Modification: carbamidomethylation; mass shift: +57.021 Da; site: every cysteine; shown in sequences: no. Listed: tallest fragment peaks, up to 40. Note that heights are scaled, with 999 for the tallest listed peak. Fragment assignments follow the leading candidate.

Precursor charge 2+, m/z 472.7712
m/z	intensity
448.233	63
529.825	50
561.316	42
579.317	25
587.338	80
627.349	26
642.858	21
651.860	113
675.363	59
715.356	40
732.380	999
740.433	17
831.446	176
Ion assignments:
448.233: y3+ +SWR
561.316: y4+ +I
675.363: y5+ +N
732.380: y6+ +G
831.446: y7+ +V
715.356: y6-NH3+
Putative IDs:
#1 LVGNISWR (near certain, 99%)
PTMs: none; Elemental formula: C43H69N13O11; Monoisotopic mass: 943.5240 Da; Matched intensity: 81%; Bonds covered: 5 of 7

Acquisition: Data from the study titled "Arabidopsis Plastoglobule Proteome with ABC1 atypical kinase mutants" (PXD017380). Sample species: Arabidopsis thaliana. Sample details: strain: Col-0; time: 2.5 weeks growth; medium: soil, 16 hour photoperiod. The sample was digested using trypsin. Acquisition was done on Q Exactive.